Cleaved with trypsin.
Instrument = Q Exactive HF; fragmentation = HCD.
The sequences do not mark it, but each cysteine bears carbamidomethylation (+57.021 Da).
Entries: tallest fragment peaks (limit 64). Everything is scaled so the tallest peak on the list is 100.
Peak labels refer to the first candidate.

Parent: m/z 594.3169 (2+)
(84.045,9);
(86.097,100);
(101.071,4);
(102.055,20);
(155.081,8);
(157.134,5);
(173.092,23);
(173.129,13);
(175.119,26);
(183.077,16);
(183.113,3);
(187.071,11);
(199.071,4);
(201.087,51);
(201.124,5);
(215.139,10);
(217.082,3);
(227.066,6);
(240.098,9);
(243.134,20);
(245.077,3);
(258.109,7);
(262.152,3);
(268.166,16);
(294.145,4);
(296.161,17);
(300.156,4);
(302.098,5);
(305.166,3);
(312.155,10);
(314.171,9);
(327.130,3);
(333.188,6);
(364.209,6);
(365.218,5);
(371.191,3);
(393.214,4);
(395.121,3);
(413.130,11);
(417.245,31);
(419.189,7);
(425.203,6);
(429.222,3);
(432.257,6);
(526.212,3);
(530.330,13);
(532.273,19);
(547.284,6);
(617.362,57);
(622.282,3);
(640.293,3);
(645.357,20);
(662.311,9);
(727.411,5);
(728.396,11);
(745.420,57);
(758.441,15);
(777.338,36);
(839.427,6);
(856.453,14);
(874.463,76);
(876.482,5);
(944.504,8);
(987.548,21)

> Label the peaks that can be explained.
y1 +R (175.12), y3 +LE (417.25), y4 +I (530.33), y5 +S (617.36), y6 +Q (745.42), y7 +E (874.46), y8 +I (987.55), b2 +EA (201.09), b3 +I (314.17), y6-H2O (727.41), y6-NH3 (728.40), y6-H2O++ (364.21), y7-H2O (856.45), y7-NH3++ (429.22), b2-H2O (183.08), b3-H2O (296.16), b4-H2O (425.20), b6-H2O (640.29), a1 (102.06), a2 (173.09), int. SI-CO (173.13), int. SI-H2O (183.11), int. SI (201.12), int. IE-CO (215.14), int. EQ-H2O (240.10), int. IE (243.13), int. EQ (258.11), int. IEQ (371.19), immonium E-H2O (84.05), immonium L/I (86.10), immonium Q (101.07)

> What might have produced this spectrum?
EAIEQSILER [99%]
Probable second peptide in the scan: EDGELIIDER/2 at m/z 594.79, with b2 (245.08), b3 (302.10), y3 (419.19), y4 (532.27), y5 (645.36), y6 (758.44), y8 (944.50)